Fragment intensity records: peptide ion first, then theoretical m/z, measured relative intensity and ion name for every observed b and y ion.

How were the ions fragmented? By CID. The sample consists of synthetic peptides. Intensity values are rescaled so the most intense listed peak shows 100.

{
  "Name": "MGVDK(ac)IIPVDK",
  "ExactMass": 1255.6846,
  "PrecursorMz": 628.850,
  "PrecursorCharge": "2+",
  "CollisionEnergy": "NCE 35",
  "ms2": [[458.261,100,"y4+"],[799.438,61,"b7+"],[571.345,26,"y5+"],[686.354,17,"b6+"],[684.429,16,"y6+"],[969.562,13,"y8+"],[854.535,10,"y7+"],[403.165,6,"b4+"],[573.270,6,"b5+"],[534.819,4,"y9++"],[995.559,4,"b9+"],[1110.586,4,"b10+"],[262.140,3,"y2+"],[288.138,3,"b3+"],[1125.651,3,"y10+"],[485.284,2,"y8++"],[498.283,2,"b9++"],[896.491,2,"b8+"],[189.069,1,"b2+"],[361.208,1,"y3+"],[563.329,1,"y10++"]]
}

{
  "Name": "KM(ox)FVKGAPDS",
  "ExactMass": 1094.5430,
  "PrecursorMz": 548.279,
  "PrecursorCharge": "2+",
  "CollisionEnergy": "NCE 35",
  "ms2": [[495.758,100,"b9++"],[967.455,82,"y9+"],[318.130,71,"y3+"],[778.428,62,"b7+"],[820.420,53,"y8+"],[650.369,32,"b5+"],[574.283,24,"y6+"],[484.231,15,"y9++"],[522.274,15,"b4+"],[673.352,15,"y7+"],[438.244,9,"b8++"],[276.138,6,"b2+"],[389.167,6,"y4+"],[446.188,6,"y5+"]]
}

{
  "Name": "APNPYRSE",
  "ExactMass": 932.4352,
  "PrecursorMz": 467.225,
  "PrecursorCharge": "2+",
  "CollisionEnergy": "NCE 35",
  "ms2": [[651.310,100,"y5+"],[431.706,95,"y7++"],[383.180,58,"y6++"],[765.353,41,"y6+"],[326.158,17,"y5++"],[283.140,12,"b3+"],[169.097,10,"b2+"],[554.257,9,"y4+"],[699.357,7,"b6+"],[391.194,6,"y3+"],[235.092,5,"y2+"],[393.698,4,"b7++"],[148.060,3,"y1+"],[350.182,1,"b6++"],[543.256,1,"b5+"],[786.389,1,"b7+"]]
}

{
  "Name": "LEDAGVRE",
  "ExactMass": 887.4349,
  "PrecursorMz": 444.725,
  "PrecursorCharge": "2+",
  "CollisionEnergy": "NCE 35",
  "ms2": [[646.315,100,"y6+"],[243.134,42,"b2+"],[460.251,22,"y4+"],[358.161,16,"b3+"],[531.289,14,"y5+"],[429.198,11,"b4+"],[304.162,9,"y2+"],[775.358,6,"y7+"],[371.198,5,"b7++"],[403.230,5,"y3+"],[741.389,5,"b7+"],[585.288,4,"b6+"],[388.183,3,"y7++"],[486.219,2,"b5+"],[148.060,1,"y1+"]]
}